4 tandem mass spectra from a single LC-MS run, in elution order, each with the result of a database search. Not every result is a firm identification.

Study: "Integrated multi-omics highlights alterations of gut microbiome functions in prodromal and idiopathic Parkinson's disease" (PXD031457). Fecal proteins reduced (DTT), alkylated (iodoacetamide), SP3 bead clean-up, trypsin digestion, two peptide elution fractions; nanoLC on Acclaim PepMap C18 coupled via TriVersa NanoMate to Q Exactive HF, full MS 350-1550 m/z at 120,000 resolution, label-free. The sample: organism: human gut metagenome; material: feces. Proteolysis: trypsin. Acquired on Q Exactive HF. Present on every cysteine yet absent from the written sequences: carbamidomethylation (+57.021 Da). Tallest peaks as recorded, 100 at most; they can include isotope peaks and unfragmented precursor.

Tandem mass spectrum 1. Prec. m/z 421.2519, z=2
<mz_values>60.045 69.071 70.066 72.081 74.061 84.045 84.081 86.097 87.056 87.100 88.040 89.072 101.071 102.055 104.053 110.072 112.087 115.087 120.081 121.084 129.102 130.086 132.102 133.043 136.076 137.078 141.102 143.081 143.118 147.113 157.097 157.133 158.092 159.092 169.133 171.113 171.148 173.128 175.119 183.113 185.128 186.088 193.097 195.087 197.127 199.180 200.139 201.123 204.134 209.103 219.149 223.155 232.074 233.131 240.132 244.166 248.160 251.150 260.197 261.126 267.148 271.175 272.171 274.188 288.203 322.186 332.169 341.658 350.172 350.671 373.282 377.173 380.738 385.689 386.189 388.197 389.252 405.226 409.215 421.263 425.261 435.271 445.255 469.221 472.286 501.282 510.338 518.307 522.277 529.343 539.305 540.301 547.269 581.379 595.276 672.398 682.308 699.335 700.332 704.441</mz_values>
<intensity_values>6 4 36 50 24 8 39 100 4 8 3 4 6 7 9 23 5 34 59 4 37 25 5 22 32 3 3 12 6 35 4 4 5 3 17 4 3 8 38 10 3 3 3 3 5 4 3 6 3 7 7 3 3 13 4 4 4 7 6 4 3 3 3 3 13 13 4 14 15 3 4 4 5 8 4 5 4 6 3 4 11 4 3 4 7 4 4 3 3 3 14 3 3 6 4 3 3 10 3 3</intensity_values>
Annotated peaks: none
Sequence: none found
Measured neutral mass: 840.489 Da

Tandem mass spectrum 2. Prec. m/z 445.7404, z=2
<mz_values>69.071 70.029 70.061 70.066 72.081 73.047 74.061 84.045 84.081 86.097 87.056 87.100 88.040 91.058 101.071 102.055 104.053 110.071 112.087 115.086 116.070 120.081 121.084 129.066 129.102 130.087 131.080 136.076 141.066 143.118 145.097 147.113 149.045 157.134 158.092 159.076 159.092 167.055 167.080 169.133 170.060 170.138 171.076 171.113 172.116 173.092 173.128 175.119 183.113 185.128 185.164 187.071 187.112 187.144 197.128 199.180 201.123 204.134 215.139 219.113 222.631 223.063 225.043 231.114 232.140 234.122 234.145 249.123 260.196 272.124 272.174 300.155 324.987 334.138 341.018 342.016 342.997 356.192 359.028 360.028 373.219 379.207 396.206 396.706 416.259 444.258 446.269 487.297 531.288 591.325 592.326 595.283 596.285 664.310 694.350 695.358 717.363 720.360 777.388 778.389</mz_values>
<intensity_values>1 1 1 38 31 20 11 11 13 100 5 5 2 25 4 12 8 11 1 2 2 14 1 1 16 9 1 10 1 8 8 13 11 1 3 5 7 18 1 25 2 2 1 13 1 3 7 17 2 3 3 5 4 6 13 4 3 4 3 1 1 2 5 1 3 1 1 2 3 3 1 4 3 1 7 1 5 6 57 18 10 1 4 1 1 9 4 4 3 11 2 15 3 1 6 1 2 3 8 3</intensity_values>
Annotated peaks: 70.066 -> imm. P, 72.081 -> imm. V, 84.045 -> imm. E-H2O, 102.055 -> imm. E, 112.087 -> imm. R-NH3, 120.081 -> imm. F, 121.084 -> imm. F M+1, 158.092 -> y1-NH3, 169.133 -> a2, 170.138 -> a2 M+1, 175.119 -> y1, 197.128 -> b2, 232.140 -> y2, 334.138 -> int EFG, 379.207 -> y3, 396.206 -> y7^2, 396.706 -> y7^2 M+1, 595.283 -> y5, 596.285 -> y5 M+1, 694.350 -> y6, 695.358 -> y6 M+1
Sequence: VPVSEFGR
Probability correct: 0.75
Measured neutral mass: 889.466 Da

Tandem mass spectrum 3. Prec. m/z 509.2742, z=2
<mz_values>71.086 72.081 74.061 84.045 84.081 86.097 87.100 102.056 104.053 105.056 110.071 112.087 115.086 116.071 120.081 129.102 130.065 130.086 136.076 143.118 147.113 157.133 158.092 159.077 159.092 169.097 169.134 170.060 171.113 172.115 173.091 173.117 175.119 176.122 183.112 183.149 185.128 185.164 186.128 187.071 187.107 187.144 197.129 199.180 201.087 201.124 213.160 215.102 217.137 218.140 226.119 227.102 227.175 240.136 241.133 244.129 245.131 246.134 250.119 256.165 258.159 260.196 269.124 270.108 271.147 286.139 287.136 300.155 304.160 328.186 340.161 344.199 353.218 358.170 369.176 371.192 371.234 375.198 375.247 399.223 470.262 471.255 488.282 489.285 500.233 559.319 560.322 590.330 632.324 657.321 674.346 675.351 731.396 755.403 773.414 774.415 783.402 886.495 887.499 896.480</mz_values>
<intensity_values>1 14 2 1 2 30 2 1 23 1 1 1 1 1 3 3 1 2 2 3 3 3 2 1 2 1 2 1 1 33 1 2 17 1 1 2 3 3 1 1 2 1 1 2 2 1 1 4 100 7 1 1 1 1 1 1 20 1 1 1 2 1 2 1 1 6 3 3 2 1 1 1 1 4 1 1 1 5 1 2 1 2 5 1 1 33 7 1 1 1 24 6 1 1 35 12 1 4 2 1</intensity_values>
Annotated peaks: 72.081 -> imm. V, 84.045 -> imm. E-H2O, 86.097 -> imm. L/I, 87.100 -> imm. L/I M+1, 102.056 -> imm. E, 104.053 -> imm. M, 105.056 -> imm. M M+1, 112.087 -> imm. R-NH3, 158.092 -> y1-NH3, 175.119 -> y1, 176.122 -> y1 M+1, 185.164 -> int LV-CO, 213.160 -> int LV, 217.137 -> a2, 218.140 -> a2 M+1, 245.131 -> b2, 246.134 -> b2 M+1, 287.136 -> y2-NH3, 304.160 -> y2, 344.199 -> b3, 371.192 -> int EQL, 470.262 -> int LVEQ, 500.233 -> int EQLE, 657.321 -> y5-NH3, 674.346 -> y5, 675.351 -> y5 M+1, 755.403 -> y6-H2O, 773.414 -> y6, 774.415 -> y6 M+1, 886.495 -> y7, 887.499 -> y7 M+1
Sequence: MLVEQLER
Probability correct: 0.75
Measured neutral mass: 1016.534 Da

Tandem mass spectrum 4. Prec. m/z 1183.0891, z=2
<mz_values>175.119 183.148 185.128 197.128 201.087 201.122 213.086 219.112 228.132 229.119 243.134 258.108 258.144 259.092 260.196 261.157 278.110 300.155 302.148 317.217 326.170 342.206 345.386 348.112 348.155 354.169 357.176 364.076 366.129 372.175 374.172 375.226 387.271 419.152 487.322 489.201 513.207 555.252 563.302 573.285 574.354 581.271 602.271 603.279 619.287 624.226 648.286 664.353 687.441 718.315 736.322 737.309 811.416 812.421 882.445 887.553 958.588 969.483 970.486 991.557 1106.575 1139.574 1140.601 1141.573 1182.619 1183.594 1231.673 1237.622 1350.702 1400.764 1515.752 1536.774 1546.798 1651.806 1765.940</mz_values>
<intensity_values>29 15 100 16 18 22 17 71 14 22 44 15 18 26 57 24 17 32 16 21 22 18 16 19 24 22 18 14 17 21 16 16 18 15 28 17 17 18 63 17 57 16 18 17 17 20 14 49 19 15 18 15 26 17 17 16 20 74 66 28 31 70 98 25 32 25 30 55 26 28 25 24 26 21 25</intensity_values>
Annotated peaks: 175.119 -> y1, 185.128 -> b2, 387.271 -> y3, 991.557 -> y8, 1106.575 -> y9, 1237.622 -> y10, 1350.702 -> y11, 1536.774 -> y12, 1651.806 -> y13
Sequence: AIMVNNADWLMDLNYVDVLR
Probability correct: 0.90
Formula: C105H165N27O31S2
Bonds covered: 9 of 19
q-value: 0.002
Measured neutral mass: 2364.164 Da